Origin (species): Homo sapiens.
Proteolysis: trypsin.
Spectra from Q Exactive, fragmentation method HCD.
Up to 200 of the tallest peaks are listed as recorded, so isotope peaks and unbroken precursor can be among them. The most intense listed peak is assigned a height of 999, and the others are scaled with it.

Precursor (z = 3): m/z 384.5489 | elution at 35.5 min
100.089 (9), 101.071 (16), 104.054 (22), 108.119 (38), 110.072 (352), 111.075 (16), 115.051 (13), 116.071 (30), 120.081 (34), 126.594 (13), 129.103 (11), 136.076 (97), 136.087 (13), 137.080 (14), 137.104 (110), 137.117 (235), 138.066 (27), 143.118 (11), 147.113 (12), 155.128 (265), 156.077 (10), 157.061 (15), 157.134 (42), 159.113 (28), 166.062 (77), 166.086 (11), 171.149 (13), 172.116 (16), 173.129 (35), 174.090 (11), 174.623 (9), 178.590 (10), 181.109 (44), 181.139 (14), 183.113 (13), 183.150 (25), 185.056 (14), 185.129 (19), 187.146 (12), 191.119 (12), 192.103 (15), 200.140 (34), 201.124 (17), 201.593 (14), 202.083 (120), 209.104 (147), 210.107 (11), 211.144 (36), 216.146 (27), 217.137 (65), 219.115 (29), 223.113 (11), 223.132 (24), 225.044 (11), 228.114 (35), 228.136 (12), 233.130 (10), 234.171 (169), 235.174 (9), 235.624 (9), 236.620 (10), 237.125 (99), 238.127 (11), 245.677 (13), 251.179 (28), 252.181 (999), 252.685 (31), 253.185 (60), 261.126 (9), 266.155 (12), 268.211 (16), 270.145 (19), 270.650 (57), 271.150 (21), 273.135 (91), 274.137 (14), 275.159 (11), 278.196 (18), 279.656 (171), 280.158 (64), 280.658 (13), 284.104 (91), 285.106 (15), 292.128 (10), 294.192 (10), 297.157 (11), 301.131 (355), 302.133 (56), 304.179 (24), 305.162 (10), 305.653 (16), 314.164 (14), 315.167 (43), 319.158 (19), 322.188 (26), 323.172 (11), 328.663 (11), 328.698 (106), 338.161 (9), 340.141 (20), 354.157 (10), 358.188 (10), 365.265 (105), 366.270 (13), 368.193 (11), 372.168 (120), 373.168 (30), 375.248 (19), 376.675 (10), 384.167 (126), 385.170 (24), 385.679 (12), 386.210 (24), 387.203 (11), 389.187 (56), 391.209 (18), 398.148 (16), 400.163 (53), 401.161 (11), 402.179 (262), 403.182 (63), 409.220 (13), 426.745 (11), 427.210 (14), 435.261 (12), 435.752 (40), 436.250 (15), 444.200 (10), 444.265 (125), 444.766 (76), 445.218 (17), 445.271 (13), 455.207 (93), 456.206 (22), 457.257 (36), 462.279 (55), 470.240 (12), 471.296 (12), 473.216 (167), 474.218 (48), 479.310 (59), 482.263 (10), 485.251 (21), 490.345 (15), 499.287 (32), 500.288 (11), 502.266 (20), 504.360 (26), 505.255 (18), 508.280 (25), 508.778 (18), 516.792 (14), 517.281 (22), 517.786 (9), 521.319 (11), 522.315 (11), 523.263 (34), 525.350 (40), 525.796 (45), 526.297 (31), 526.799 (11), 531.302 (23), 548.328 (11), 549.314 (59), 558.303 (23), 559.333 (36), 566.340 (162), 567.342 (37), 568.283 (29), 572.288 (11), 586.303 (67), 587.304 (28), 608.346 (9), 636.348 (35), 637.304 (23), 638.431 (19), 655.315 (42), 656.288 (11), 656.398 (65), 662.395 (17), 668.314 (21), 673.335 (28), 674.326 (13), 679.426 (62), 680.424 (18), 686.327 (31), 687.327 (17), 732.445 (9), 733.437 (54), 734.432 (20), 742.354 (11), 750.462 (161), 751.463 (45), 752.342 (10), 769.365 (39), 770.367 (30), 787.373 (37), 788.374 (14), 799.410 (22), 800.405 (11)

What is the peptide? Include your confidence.
TYHALSNLPK(+8) (99%)

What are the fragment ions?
[(110.072, "imm. H"), (111.075, "imm. H M+1"), (126.594, "y2(2+)"), (136.076, "imm. Y"), (137.080, "imm. Y M+1"), (137.117, "y1-H2O"), (155.128, "y1"), (157.134, "internal AL-CO"), (173.129, "internal LS-CO"), (174.090, "internal SN-CO"), (174.623, "y3-NH3(2+)"), (181.109, "internal HA-CO"), (183.113, "internal LS-H2O"), (183.150, "internal LP-CO"), (185.129, "internal AL"), (200.140, "internal NL-CO"), (201.124, "internal LS"), (201.593, "b3(2+)"), (202.083, "internal SN"), (209.104, "internal HA"), (210.107, "internal HA M+1"), (211.144, "internal LP"), (228.136, "internal NL"), (234.171, "y2-H2O"), (235.174, "y2-H2O M+1"), (237.125, "a2"), (238.127, "a2 M+1"), (252.181, "y2"), (253.185, "y2 M+1"), (273.135, "internal YH-CO"), (274.137, "internal YH-CO M+1"), (275.159, "y5-NH3(2+)"), (297.157, "internal LSN-H2O"), (301.131, "internal YH"), (302.133, "internal YH M+1"), (315.167, "internal LSN"), (322.188, "internal HAL"), (365.265, "y3"), (366.270, "y3 M+1"), (372.168, "internal YHA"), (373.168, "internal YHA M+1"), (402.179, "b3"), (403.182, "b3 M+1"), (409.220, "internal HALS"), (435.261, "y8-H2O(2+)"), (435.752, "y8-NH3(2+)"), (436.250, "y8-NH3(2+) M+1"), (444.265, "y8(2+)"), (444.766, "y8(2+) M+1"), (445.218, "a4"), (445.271, "y8(2+) M+2"), (455.207, "b4-H2O"), (456.206, "b4-H2O M+1"), (462.279, "y4-NH3"), (473.216, "b4"), (474.218, "b4 M+1"), (479.310, "y4"), (485.251, "internal YHAL"), (516.792, "y9-H2O(2+)"), (517.281, "y9-NH3(2+)"), (517.786, "y9-NH3(2+) M+1"), (525.796, "y9(2+)"), (526.297, "y9(2+) M+1"), (526.799, "y9(2+) M+2"), (548.328, "y5-H2O"), (549.314, "y5-NH3"), (558.303, "a5"), (566.340, "y5"), (567.342, "y5 M+1"), (586.303, "b5"), (587.304, "b5 M+1"), (662.395, "y6-NH3"), (673.335, "b6"), (679.426, "y6"), (680.424, "y6 M+1"), (732.445, "y7-H2O"), (733.437, "y7-NH3"), (750.462, "y7"), (751.463, "y7 M+1"), (769.365, "b7-H2O"), (770.367, "b7-H2O M+1"), (787.373, "b7"), (788.374, "b7 M+1")]